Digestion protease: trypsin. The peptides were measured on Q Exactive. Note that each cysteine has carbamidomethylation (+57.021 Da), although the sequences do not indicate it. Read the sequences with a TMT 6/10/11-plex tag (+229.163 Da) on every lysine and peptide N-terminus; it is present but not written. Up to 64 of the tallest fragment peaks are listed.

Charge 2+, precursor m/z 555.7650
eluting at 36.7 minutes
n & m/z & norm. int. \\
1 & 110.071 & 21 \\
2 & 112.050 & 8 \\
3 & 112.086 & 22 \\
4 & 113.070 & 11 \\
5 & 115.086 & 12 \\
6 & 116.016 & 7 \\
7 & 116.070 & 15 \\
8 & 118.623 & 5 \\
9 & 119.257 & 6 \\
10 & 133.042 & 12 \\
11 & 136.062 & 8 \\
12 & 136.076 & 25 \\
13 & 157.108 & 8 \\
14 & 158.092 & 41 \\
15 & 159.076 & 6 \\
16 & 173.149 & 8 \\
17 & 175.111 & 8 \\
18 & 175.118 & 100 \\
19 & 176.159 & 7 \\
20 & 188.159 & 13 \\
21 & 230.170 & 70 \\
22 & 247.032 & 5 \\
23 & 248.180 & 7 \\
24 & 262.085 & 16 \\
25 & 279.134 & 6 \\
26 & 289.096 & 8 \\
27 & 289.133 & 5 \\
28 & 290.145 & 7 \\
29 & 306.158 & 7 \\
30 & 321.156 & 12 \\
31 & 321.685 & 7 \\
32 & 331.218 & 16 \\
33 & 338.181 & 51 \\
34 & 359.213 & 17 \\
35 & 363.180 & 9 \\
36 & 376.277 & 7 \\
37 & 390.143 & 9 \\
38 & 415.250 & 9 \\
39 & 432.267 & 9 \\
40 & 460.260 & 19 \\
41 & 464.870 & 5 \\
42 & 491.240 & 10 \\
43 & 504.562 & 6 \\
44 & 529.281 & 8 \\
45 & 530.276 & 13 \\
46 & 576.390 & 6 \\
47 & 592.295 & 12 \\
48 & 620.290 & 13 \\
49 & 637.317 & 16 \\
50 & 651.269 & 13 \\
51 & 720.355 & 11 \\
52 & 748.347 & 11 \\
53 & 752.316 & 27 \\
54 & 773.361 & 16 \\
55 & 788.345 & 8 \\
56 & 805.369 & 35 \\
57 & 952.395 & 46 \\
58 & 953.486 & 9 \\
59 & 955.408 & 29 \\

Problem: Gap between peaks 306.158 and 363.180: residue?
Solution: The difference is 57.022, which corresponds to glycine (G), residue mass 57.021.

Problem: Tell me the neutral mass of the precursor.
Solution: By the relation M = (m/z − 1.00728) × 2, M is 1109.515 Da.

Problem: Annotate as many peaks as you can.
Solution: 175.118 is y1 +R, 306.158 is y2 +M, 363.180 is y3 +G, 491.240 is y4 +Q, 651.269 is y5 +C, 752.316 is y6 +T, 359.213 is b1 +E, 460.260 is b2 +T, 620.290 is b3 +C, 748.347 is b4 +Q, 805.369 is b5 +G, 157.108 is y1-H2O, 158.092 is y1-NH3, 289.133 is y2-NH3, 788.345 is b5-NH3, 331.218 is a1, 432.267 is a2, 592.295 is a3, 720.355 is a4, 390.143 is internal TCQ, 112.086 is imm(R-NH3), 133.042 is imm(C(cam)), 230.170 is tag ion

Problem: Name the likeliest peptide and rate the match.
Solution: ETCQGMR [99%]

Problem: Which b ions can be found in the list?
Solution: b1, b2, b3, b4 and b5.